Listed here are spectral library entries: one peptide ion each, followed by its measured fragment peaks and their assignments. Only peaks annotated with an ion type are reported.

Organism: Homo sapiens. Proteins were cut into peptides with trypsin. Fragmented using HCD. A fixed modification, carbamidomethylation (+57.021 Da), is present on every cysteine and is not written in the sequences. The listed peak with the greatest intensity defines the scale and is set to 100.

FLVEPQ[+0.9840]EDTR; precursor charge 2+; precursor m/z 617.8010
120.081 35 imm(F)
175.119 11 y1
201.124 23 int. VE-28
229.119 18 int. VE
233.165 61 a2
261.160 63 b2
276.167 34 y2
360.228 15 b3
373.669 18 y6(2+)
520.237 5 y4
746.332 100 y6
857.364 10 y7-18
875.373 39 y7
974.444 47 y8
Conf.: high, 99%

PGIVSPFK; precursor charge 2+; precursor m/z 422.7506
120.081 44 imm(F)
127.087 10 a2
129.103 38 y1-18
130.087 29 y1-17
147.113 40 y1
155.082 50 b2
217.134 7 int. PF-28
240.171 7 a3
245.129 8 int. PF
268.166 25 b3
276.171 6 y2-18
294.182 41 y2
391.234 62 y3
436.256 9 b5-18
454.269 16 b5
478.268 41 y4
577.336 36 y5
690.421 26 y6
747.441 100 y7
Conf.: high, 99%